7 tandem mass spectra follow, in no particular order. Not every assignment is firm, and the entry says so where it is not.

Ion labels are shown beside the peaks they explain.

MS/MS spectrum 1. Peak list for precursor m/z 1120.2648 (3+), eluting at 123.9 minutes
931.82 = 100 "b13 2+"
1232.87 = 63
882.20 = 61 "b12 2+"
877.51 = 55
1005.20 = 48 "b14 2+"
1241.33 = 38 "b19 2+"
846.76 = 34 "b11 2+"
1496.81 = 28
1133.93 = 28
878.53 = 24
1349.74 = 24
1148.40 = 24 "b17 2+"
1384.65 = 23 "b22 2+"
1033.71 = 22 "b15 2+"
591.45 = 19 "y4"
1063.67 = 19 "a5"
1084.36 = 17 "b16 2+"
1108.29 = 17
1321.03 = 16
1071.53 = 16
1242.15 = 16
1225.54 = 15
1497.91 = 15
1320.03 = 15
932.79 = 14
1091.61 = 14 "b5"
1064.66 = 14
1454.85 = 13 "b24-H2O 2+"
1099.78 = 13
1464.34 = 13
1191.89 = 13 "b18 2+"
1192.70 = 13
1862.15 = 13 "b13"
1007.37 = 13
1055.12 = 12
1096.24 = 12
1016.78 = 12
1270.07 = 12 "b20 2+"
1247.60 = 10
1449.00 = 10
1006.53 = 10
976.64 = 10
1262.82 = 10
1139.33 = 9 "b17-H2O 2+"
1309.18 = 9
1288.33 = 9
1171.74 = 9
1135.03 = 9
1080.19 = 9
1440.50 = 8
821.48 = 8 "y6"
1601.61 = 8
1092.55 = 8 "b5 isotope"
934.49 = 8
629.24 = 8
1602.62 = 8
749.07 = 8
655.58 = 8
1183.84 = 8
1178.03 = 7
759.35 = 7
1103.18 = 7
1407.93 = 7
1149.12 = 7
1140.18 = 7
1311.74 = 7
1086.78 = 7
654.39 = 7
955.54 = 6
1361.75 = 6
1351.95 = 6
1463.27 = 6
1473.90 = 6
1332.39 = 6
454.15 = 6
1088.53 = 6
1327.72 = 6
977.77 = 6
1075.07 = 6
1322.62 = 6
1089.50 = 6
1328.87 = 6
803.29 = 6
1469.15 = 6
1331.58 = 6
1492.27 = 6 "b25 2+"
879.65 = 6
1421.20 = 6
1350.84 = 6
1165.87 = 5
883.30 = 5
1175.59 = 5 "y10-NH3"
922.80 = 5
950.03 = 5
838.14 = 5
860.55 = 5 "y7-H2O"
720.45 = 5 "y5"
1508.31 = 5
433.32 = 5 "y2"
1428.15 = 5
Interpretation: [TMT6plex]-DK[TMT6plex]NFQWANTGAAVFGTQSVGTQ[Deamidated]SAGK[TMT6plex] (prob. 80%); or something unlisted (prob. 20%)

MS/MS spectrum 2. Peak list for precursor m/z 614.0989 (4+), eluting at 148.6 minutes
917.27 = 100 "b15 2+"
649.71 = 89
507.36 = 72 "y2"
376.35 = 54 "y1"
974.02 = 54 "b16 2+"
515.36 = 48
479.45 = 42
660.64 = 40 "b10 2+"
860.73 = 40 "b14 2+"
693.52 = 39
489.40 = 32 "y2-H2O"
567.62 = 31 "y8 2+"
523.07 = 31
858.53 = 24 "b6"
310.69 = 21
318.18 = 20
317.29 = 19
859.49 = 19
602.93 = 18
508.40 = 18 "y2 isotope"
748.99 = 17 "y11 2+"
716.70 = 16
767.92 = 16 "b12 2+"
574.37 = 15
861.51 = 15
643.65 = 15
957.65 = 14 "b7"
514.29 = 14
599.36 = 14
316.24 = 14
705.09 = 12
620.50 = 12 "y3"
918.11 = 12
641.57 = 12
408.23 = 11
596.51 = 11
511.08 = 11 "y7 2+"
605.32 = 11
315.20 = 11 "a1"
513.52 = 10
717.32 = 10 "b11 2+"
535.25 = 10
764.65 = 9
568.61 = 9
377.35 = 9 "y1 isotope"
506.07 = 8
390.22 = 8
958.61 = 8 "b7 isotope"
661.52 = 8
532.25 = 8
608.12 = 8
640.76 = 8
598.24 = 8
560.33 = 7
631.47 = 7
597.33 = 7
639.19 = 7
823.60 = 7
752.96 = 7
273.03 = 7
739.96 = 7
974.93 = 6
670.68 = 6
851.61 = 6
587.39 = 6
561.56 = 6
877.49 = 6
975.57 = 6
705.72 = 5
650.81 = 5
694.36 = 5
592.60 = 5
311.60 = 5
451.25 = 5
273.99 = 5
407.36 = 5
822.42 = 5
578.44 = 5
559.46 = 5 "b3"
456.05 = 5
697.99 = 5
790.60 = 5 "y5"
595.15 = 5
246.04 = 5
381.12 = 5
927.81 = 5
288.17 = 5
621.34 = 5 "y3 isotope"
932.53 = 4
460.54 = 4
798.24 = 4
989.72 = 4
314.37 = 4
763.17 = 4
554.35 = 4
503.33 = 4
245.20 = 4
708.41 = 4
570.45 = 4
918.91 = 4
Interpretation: [TMT6plex]-ITDIGEVSQ[Deamidated]FLTEGIIMK[TMT6plex] (prob. 70%); or [TMT6plex]-ITDIGEVSQFLTEGIIMK[TMT6plex] at M+1 (prob. 20%)
A deamidated peptide is hard to tell from a heavier isotope of the unmodified one.
Organism: Homo sapiens

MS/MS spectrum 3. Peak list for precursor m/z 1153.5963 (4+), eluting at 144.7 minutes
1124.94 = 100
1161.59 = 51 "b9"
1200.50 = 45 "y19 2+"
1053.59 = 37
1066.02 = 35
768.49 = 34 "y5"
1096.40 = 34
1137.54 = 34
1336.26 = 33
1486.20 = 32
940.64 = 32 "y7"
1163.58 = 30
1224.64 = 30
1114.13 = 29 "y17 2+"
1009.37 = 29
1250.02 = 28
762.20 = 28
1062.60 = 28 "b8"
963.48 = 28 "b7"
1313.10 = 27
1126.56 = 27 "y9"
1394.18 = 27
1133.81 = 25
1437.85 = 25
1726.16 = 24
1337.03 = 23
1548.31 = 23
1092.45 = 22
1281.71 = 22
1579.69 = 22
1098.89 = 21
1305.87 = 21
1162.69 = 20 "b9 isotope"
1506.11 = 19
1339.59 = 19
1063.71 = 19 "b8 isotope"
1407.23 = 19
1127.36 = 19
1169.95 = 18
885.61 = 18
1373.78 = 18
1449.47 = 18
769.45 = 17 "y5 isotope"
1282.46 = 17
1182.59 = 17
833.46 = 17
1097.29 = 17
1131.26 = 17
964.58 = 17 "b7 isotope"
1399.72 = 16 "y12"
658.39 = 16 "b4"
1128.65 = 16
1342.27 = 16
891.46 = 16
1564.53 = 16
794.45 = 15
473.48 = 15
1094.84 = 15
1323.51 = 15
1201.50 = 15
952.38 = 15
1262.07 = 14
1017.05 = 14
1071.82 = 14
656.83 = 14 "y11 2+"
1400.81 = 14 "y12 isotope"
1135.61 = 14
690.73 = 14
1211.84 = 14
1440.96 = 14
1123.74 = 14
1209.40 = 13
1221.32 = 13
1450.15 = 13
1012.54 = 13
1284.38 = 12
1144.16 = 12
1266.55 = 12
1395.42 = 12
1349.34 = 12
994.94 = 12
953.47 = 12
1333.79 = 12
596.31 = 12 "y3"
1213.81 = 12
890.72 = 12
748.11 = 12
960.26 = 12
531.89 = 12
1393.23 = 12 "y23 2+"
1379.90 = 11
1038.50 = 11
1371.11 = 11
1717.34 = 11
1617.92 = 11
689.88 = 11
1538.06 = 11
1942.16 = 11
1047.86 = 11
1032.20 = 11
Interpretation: [TMT6plex]-GEELFTGVVPILVELDGDVN[Deamidated]GHK[TMT6plex]FSVSGEGEGDATYGK[TMT6plex] at M+1 (prob. 90%)
Modified residues: a TMT 6/10/11-plex tag on the N-terminus, deamidation on N20, a TMT 6/10/11-plex tag on K23 and a TMT 6/10/11-plex tag on K38
Explained intensity: 22%
Bonds covered: 13 of 37
Organism: Aequorea victoria

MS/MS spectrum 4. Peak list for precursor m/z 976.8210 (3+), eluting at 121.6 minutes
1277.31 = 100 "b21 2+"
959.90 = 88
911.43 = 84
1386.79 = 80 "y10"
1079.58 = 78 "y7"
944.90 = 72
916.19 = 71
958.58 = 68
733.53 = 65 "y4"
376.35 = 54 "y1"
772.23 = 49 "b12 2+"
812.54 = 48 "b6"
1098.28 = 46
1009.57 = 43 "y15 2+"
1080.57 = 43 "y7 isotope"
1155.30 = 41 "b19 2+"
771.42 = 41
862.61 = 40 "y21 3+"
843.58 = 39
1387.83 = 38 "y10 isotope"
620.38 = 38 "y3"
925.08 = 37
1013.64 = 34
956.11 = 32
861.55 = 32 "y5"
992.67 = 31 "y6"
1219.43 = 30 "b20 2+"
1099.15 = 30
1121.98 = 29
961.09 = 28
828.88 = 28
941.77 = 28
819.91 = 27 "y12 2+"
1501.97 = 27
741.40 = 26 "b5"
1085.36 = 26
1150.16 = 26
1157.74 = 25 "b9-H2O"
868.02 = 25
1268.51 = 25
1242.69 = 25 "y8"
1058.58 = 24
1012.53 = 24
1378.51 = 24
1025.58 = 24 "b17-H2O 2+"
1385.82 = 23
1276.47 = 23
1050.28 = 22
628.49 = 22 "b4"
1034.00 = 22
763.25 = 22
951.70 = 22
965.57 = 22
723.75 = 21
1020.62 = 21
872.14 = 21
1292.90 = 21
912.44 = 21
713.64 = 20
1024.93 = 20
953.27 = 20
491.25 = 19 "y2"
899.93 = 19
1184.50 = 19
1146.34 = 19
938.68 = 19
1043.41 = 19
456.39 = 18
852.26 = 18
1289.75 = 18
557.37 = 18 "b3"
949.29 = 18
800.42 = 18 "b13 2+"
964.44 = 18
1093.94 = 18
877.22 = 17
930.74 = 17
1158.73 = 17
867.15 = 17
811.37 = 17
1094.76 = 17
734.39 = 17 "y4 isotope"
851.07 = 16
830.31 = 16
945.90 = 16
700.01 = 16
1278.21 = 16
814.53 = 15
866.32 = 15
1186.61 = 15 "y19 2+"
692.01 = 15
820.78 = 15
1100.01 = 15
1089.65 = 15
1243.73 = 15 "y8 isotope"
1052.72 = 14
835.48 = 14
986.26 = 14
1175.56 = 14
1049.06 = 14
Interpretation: [TMT6plex]-NNVAIAVTYN[Deamidated]HDGSYSMQIEDK[TMT6plex] (prob. 45%); or [TMT6plex]-NNVAIAVTYNHDGSYSMQ[Deamidated]IEDK[TMT6plex] (prob. 20%); or [TMT6plex]-NNVAIAVTYNHDGSYSMQIEDK[TMT6plex] at M+1 (prob. 10%); or something unlisted (prob. 25%)

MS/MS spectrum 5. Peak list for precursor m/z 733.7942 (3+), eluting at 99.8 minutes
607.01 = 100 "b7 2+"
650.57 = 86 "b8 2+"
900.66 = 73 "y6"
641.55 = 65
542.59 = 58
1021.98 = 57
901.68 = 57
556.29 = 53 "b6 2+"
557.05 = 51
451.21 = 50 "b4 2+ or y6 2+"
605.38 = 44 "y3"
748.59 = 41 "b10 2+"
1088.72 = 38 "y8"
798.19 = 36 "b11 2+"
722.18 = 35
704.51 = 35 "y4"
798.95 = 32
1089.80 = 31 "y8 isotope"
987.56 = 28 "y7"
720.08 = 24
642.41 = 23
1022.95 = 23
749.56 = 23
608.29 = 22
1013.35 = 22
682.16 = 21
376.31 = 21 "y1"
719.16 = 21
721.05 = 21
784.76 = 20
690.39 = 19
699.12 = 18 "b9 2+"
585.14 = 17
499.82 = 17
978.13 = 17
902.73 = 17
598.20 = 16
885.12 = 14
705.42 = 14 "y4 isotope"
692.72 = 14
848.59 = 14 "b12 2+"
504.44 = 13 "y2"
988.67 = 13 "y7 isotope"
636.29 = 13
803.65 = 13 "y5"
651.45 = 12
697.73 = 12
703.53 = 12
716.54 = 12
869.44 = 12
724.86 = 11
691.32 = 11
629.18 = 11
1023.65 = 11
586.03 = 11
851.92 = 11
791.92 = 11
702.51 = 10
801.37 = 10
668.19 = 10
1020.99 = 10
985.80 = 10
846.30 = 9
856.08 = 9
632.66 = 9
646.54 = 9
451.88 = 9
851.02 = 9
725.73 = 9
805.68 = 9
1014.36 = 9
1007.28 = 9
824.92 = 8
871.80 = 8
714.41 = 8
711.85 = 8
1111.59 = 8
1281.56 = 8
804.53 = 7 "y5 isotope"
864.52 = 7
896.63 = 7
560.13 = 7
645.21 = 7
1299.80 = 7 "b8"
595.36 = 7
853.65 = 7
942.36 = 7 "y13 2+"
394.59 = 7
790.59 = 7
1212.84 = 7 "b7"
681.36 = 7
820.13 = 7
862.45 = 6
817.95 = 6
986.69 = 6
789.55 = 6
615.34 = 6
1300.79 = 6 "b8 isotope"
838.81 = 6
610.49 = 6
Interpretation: [TMT6plex]-SLK[TMT6plex]NPITSPVVTQK[TMT6plex] (prob. 99%)
Modified residues: a TMT 6/10/11-plex tag on the N-terminus, a TMT 6/10/11-plex tag on K3 and a TMT 6/10/11-plex tag on K14
Precursor error: +0.0 ppm
Explained intensity: 39%
Bonds covered: 9 of 13
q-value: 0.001
Organism: Homo sapiens

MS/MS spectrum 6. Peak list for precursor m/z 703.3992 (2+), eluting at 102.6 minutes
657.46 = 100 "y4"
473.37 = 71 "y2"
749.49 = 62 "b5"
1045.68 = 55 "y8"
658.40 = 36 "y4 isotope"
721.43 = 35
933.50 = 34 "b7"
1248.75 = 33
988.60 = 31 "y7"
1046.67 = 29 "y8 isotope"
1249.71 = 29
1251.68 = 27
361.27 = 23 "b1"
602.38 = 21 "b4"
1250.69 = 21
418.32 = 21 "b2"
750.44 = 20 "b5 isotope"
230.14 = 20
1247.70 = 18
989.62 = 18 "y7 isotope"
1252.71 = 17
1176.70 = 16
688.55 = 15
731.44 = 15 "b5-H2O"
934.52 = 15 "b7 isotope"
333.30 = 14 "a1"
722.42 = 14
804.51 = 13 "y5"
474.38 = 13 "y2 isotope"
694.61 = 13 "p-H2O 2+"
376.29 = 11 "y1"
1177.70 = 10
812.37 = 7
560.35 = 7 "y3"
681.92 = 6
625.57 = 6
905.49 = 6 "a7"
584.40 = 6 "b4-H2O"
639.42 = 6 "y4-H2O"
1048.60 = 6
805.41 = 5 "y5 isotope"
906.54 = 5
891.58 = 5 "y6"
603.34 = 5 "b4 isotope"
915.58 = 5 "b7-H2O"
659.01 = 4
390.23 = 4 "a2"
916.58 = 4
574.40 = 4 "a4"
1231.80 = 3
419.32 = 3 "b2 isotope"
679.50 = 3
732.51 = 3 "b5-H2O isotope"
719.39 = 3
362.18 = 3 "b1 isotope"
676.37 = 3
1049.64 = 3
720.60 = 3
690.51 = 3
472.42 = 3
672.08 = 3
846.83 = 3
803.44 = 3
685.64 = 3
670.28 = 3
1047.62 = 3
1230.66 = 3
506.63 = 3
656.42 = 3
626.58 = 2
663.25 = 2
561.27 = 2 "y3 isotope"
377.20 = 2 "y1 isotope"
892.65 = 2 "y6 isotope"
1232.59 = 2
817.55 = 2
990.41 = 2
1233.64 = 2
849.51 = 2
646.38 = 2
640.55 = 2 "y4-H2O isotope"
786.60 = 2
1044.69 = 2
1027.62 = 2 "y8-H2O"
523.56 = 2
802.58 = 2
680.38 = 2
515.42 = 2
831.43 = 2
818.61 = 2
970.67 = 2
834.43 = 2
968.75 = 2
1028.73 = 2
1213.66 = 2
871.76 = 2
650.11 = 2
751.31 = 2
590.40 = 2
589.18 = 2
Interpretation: [TMT6plex]-MGPSFPSPK[TMT6plex] (prob. 99%)
Modified residues: a TMT 6/10/11-plex tag on the N-terminus and a TMT 6/10/11-plex tag on K9
Precursor error: -0.2 ppm
Explained intensity: 64%
Bonds covered: 8 of 8
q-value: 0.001
Organism: Homo sapiens

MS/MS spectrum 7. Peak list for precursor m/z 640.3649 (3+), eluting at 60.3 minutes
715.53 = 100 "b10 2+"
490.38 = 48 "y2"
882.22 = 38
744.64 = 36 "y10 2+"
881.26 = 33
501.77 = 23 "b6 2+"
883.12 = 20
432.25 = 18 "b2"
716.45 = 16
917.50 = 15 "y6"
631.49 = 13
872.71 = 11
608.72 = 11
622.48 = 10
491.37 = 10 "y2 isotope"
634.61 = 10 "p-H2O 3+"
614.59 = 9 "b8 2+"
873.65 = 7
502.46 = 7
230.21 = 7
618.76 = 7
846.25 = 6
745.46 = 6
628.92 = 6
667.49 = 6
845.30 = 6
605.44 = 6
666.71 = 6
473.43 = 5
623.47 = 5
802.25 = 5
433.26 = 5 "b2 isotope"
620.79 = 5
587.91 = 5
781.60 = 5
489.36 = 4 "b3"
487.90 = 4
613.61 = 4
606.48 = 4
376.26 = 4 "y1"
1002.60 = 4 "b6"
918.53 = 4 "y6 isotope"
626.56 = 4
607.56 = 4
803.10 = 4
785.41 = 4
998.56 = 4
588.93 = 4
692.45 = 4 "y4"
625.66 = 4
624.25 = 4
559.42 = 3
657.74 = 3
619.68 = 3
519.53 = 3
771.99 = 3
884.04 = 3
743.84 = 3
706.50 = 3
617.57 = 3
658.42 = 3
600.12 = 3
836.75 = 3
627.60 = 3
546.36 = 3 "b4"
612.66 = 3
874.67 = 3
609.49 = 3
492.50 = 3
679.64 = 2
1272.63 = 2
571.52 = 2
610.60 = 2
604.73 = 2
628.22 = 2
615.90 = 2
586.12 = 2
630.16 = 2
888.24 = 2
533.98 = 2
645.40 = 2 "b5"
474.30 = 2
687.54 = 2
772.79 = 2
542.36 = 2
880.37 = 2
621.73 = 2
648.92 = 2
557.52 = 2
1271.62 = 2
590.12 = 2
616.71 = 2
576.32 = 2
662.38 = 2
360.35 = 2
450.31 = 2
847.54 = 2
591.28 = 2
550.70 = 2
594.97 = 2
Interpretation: [TMT6plex]-SDGGVK[TMT6plex]PQSN[Deamidated]NK[TMT6plex] (prob. 80%); or [TMT6plex]-SDGGVK[TMT6plex]PQSNN[Deamidated]K[TMT6plex] (prob. 20%)
The site of the modification is ambiguous.
Organism: Homo sapiens

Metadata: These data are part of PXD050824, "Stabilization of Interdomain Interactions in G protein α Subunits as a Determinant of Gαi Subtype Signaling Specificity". Sample source (organism): Homo sapiens. Proximity-labeling proteomics compared the interaction partners of the closely related G protein subunits Gαi1 and Gαi2 to explain why Gαi1 engages targets such as PDZ-RhoGEF more strongly. Labeled proteins were digested on bead, multiplexed with TMT 11-plex and fractionated, so each run mixes all conditions. The digestion used trypsin. Instrument = Orbitrap Fusion; fragmentation = CID. Fragments were measured at unit resolution, so match them within 0.5 m/z.